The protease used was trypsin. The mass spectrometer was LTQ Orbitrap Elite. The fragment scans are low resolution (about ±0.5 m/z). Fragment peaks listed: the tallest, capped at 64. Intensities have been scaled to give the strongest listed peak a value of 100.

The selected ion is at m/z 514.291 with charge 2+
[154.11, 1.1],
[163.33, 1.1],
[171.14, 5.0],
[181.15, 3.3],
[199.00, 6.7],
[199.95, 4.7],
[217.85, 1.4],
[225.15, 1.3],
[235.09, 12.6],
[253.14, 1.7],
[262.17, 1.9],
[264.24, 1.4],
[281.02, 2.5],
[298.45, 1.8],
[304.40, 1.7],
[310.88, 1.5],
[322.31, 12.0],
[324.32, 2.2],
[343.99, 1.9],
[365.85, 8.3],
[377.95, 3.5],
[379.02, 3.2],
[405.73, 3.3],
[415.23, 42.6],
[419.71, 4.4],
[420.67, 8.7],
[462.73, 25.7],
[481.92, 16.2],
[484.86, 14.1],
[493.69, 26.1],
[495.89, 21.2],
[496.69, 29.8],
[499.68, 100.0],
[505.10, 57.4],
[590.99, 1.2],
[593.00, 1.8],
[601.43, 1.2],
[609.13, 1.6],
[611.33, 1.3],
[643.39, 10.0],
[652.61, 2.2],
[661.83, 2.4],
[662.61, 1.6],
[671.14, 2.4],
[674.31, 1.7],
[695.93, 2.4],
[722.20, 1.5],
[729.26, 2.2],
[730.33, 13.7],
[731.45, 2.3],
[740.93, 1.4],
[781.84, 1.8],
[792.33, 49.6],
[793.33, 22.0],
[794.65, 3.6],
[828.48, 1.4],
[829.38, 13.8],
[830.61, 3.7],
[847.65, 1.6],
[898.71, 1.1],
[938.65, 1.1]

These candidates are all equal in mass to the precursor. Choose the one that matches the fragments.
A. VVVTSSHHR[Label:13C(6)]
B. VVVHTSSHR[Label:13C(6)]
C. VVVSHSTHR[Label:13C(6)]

The answer is VVVSHSTHR[Label:13C(6)], option C. Matched fragment ions of the b and y series: 8 for A, 10 for B and 12 for C.

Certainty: 0.95
Interpreted peaks: 171.14 (a2); 199.00 (b2); 322.31 (y5^2); 365.85 (y6^2); 415.23 (y7^2); 505.10 (precursor-H2O^2); 643.39 (y5); 730.33 (y6); 731.45 (y6+i); 829.38 (y7)